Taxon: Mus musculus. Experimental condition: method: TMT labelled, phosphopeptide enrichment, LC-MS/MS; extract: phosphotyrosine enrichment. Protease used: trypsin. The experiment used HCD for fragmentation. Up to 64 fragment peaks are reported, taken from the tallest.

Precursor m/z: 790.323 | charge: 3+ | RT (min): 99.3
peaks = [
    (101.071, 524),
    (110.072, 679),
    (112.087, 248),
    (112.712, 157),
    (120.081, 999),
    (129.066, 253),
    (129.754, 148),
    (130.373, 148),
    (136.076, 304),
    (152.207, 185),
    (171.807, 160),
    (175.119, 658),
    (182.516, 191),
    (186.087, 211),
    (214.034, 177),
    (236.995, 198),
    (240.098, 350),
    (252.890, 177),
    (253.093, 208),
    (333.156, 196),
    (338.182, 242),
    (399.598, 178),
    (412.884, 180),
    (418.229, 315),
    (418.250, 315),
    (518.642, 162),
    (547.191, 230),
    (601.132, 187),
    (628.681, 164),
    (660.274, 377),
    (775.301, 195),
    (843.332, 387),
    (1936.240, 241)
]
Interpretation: TVHDM[Oxidation]DQFGQQQYDIY[Phospho]ER
Assignment confidence: high, 90%
Close rivals: none
PTMs: oxidation on M5 and phosphorylation on Y16; Chemical formula: C98H142N27O38PS; Monoisotopic mass: 2367.9467 Da; Share of listed intensity explained: 58%; Backbone bonds with an ion: 6 of 17; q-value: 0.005; Protein match: Plakophilin-4 (Pkp4, Q68FH0); Residues: 356-373; Organism: Mus musculus
Identified fragments:
y1 175.119
y3 547.191
y4 660.274
y5 775.301
b3 338.182
b7 843.332
int GQ 186.087
int HD 253.093
int QFG 333.156
Imm-Q 101.071
Imm-H 110.072
Imm-R-NH3 112.087
Imm-F 120.081
Imm-Y 136.076